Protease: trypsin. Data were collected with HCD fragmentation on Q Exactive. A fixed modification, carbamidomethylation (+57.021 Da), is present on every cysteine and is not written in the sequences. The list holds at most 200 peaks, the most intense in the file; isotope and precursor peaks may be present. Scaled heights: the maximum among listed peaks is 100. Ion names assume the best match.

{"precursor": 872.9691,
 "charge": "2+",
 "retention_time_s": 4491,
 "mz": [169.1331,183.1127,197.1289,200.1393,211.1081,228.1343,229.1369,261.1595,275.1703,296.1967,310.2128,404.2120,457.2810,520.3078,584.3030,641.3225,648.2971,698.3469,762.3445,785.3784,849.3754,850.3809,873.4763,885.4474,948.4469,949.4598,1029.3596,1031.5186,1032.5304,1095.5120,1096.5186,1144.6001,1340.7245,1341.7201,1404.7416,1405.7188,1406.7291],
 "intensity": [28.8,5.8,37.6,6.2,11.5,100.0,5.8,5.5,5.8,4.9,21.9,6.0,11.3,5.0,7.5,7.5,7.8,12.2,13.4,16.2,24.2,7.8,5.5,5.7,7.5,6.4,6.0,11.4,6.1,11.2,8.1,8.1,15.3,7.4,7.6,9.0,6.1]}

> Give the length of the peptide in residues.
17 residues.

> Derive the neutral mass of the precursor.
1743.924 Da, the result of (m/z minus 1.00728) times 2.

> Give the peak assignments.
275.17: y3 +AGK, 404.21: y4 +E, 648.30: y6 +PM[Oxidation], 762.34: y8 +GG, 849.38: y9 +S, 948.45: y10 +V, 1095.51: y11 +F, 228.13: b2 +LN, 584.30: y6-CH4SO, 641.32: y7-CH4SO, 698.35: y8-CH4SO, 785.38: y9-CH4SO, 1031.52: y11-CH4SO, 1144.60: y12-CH4SO, 1340.72: y14-CH4SO, 211.11: b2-NH3, 520.31: b5-NH3, 200.14: a2, 169.13: int. PV-CO, 197.13: int. PV, 261.16: int. IF, 310.21: int. IPV, 457.28: int. PVIF, 229.14: b2 13C, 850.38: y9 13C, 1032.53: y11-CH4SO 13C, 1096.52: y11 13C, 1341.72: y14-CH4SO 13C

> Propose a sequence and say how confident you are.
LNIPVIFVSGGPM[Oxidation]EAGK
Match probability: 0.99

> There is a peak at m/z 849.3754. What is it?
The peak at m/z 849.3754 comes from y9, that is, the last 9 residues (SGGPMEAGK), charge 1+.

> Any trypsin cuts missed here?
No missed cleavages.